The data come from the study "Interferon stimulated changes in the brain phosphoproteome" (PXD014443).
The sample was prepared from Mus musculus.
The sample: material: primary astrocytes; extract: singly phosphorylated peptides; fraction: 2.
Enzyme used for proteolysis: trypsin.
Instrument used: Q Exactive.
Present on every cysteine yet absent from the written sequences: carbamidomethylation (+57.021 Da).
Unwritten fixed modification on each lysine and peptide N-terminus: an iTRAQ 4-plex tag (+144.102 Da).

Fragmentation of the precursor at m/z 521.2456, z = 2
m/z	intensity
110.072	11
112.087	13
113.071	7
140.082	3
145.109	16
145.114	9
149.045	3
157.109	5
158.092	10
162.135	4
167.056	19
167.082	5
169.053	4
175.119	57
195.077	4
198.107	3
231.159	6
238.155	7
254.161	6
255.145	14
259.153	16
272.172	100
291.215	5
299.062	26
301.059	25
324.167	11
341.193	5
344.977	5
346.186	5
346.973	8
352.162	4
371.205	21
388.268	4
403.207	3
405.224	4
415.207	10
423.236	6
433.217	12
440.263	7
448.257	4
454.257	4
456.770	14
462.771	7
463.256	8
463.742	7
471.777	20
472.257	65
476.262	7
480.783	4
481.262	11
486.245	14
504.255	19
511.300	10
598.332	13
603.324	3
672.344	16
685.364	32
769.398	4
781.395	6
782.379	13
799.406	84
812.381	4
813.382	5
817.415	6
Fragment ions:
- 112.087: imm(R-NH3)
- 145.109: intact tag
- 157.109: y1-H2O
- 158.092: y1-NH3
- 175.119: y1
- 231.159: a1
- 254.161: y2-H2O
- 255.145: y2-NH3
- 259.153: b1
- 272.172: y2
- 341.193: y3-H3PO4
- 346.186: b2
- 405.224: a3
- 415.207: b3-H2O
- 433.217: b3
- 440.263: y4-H3PO4
- 472.257: precursor-H3PO4^2
- 476.262: a4
- 486.245: b4-H2O
- 504.255: b4
- 511.300: y5-H3PO4
- 598.332: y6-H3PO4
- 603.324: b5
- 672.344: b6-H3PO4
- 685.364: y7-H3PO4
- 769.398: b7-H3PO4
Likeliest peptide: NSSAVS(ph)PR (very high)
Formula: C36[13C]3H69N13[15N]O17P
Theoretical neutral mass: 1040.4774 Da
Precursor mass error: -0.7 ppm
Backbone bonds with an ion: 7 of 7
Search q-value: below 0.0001
Protein's organism: Mus musculus
Observed mass: 1040.477 Da